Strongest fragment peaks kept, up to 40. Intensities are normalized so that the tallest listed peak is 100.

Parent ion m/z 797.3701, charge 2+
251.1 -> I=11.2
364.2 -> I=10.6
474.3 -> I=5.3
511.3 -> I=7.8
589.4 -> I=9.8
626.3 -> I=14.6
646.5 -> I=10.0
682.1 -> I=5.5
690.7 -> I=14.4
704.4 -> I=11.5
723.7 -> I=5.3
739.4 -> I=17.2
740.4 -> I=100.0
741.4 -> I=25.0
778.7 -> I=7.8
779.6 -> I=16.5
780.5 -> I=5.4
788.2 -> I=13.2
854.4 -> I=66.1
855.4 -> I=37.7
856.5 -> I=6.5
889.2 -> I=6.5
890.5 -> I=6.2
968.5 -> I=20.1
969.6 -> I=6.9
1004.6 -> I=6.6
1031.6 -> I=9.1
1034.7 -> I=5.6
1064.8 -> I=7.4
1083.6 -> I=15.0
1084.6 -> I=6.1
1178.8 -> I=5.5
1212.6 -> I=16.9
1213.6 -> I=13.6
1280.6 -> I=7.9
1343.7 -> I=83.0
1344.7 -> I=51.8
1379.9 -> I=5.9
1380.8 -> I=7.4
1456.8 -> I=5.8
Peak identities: y6+ (740.4), y7+ +D (855.4), y8+ +I (968.5), y9+ +D (1083.6), y10+ +E (1212.6), y11+ +M (1343.7), y12+ +I (1456.8), b2+ +HI (251.1), b4+ +ME (511.3), b5+ +D (626.3), b6+ +I (739.4), b7+ +D (854.4), b3-H2O+ (364.2), b9-H2O+ (1004.6), parent-H2O++ (788.2), y6+ isotope (741.4), y7+ isotope (856.5), y8+ isotope (969.6), y9+ isotope (1084.6), y10+ isotope (1213.6), y11+ isotope (1344.7)
Putative peptide: HIMEDIDPAFYSR
Match probability: 0.99
Other possibilities: none close
PTMs: none
Theoretical neutral mass: 1592.7293 Da
Precursor error: -2.3 ppm
Explained intensity: 78%
Backbone bonds with an ion: 7 of 12
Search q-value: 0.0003
Residues whose order the peaks leave open: P8-R13

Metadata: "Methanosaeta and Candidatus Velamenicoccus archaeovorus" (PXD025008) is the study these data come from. Conditions of this sample: run type: fraction series; organism: Methanosaeta and Candidatus Velamenicoccus archaeovorus (enrichment culture); material: cells; medium: methanogenic medium with limonene as carbon source; fraction: gel slice 10. Proteins were subjected to digestion with trypsin. Precursors were fragmented using CID; instrument: LTQ Orbitrap Velos. Fragments were measured at unit resolution, so match them within 0.5 m/z.